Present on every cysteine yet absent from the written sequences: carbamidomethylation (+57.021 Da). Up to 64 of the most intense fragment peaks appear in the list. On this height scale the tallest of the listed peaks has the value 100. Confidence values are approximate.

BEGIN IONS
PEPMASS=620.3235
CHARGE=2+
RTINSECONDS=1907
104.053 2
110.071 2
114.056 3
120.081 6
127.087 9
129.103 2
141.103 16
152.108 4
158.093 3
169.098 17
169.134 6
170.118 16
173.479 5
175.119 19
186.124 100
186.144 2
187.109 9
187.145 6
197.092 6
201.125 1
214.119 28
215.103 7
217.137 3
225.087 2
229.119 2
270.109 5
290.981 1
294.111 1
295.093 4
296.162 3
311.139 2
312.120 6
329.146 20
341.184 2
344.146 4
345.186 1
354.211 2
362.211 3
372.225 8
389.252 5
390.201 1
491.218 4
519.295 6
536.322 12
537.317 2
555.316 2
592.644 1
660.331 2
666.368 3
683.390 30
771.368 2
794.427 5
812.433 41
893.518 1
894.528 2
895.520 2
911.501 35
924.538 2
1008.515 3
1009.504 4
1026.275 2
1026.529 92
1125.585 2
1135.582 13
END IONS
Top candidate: NVDVEFFK[hydroxyisobutyryl]R
Match probability: 90%
Formula: C57H86N14O17
Theoretical neutral mass: 1238.6295 Da
Error: +2.3 ppm
Intensity explained: 76%
Bond coverage: 7 of 8
From protein: Microtubule-associated protein 1B (Map1b, P14873)
Residues: 2367-2375
Protein's organism: Mus musculus
Observed mass: 1238.632 Da
Explained peaks: 175.119 [y1], 389.252 [y2], 536.322 [y3], 683.390 [y4], 812.433 [y5], 911.501 [y6], 1026.529 [y7], 214.119 [b2], 329.146 [b3], 158.093 [y1-NH3], 372.225 [y2-NH3], 519.295 [y3-NH3], 666.368 [y4-NH3], 794.427 [y5-H2O], 1008.515 [y7-H2O], 1009.504 [y7-NH3], 197.092 [b2-NH3], 311.139 [b3-H2O], 312.120 [b3-NH3], 186.124 [a2], 187.109 [internal-VD-CO], 201.125 [internal-VE-CO], 215.103 [internal-VD], 229.119 [internal-VE], 344.146 [internal-DVE], 362.211 [internal-FK[hydroxyisobutyryl]], 491.218 [internal-DVEF], 120.081 [Imm-F]

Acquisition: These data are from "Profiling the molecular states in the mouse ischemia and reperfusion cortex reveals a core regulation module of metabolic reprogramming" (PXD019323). Sample from Mus musculus. Protease used: trypsin. Note that the data were acquired on Q Exactive Plus with HCD fragmentation.